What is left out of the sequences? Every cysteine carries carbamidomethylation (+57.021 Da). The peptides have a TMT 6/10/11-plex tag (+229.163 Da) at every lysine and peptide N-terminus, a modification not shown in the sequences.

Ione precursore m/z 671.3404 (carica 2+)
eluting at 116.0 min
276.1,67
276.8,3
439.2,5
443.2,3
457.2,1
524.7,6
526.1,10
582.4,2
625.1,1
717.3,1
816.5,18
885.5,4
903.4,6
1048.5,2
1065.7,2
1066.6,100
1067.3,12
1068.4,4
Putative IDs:
  INPYVSYPC | 99%
Modified residues: only the fixed ones
Theoretical neutral mass: 1340.6638 Da
Mass error: +1.8 ppm
Intensity explained: 83%
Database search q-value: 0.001
Protein: 60S ribosomal protein L17 (PAPYR_9560, A0ABQ8UDM6)
Residues: 142-150
Peptide ends: one end was not made by the enzyme
Residues the ladder does not order: I1-N2, P3-Y4, P8-C9
Annotation:
276.1	y2+
457.2	b2+
526.1	y4+
717.3	b4+
816.5	b5+
903.4	b6+
1048.5	b7-H2O+
1066.6	b7+

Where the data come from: organism=Paratrimastix pyriformis. Sample details: material: cells; tmt channels: differential centrifugation subcellular fractions (LOPIT). Proteins were proteolysed with trypsin. Acquired on Orbitrap Fusion with CID. Fragment tolerance: 0.5 m/z.